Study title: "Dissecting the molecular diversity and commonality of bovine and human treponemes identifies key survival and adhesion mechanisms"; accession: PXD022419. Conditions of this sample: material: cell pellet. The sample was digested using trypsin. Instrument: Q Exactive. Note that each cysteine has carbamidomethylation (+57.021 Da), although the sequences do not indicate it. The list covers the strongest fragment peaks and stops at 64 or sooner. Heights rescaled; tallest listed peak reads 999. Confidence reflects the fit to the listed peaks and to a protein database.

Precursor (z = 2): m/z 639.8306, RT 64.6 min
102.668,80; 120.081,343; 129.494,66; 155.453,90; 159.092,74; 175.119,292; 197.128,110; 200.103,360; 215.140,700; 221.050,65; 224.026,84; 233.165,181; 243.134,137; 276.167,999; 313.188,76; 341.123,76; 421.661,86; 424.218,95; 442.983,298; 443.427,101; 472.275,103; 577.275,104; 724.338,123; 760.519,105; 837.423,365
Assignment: ELAQLFWDTR
Confidence: secure, 99%
Mods: none
Formula: C59H87N15O17
Theoretical neutral mass: 1277.6404 Da
Precursor error: +4.9 ppm
Matched intensity: 72%
Cleavages seen: 6 of 9
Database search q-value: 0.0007
From protein: Microcystin LR degradation protein MlrC (HMPREF9195_01394, A0AA87NPS9)
Observed mass: 1277.647 Da
Order not fixed by the main ion series: E1-L2, A3-Q4, W7-D8
Labelled peaks: 175.119 (y1) | 276.167 (y2) | 577.275 (y4) | 724.338 (y5) | 837.423 (y6) | 243.134 (b2) | 424.218 (b4-H2O) | 215.140 (a2) | 200.103 (internal-AQ) | 313.188 (internal-LAQ) | 120.081 (Imm-F) | 159.092 (Imm-W)